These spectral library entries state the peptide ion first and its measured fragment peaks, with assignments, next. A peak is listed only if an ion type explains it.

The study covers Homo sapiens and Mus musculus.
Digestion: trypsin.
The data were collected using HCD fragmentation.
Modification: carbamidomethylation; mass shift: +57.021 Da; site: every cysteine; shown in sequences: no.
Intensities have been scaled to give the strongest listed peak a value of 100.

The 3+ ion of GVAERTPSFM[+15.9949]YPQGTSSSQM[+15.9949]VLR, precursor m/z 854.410
120.081 41 imm. F
129.102 92 a2
136.075 79 imm. Y
157.098 24 b2
175.119 39 y1
226.118 75 internal-PQ
288.203 25 y2
546.762 28 b10++
614.322 33 b6
621.825 25 y12-CH4SO++
645.313 24 y12-NH3++
653.824 100 y12++
735.359 26 y13++
798.407 27 b8
836.422 36 y7
917.480 23 a9
923.453 31 y8
945.481 79 b9
1017.537 36 y10-CH4SO
1024.508 32 y9
1081.530 76 y10
1092.511 74 b10
1209.585 26 y11
1227.575 47 a11
1255.575 84 b11
1306.643 71 y12
Probability correct: 0.99

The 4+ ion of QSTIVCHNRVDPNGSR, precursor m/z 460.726
110.071 22 imm. H
133.043 16 imm. C(cam)
175.118 17 y1
319.172 21 y3
412.219 14 b4-H2O
433.215 14 y4
456.225 24 precursor-H2O++++
456.474 24 precursor-NH3++++
470.893 22 y12+++
507.756 22 y9++
513.245 14 y5-NH3
530.267 100 y5
567.777 10 y10-NH3++
571.278 11 y15+++
576.286 46 y10++
647.305 13 b11-NH3++
656.300 49 y11++
705.834 36 y12++
762.380 12 y13++
Probability correct: 0.99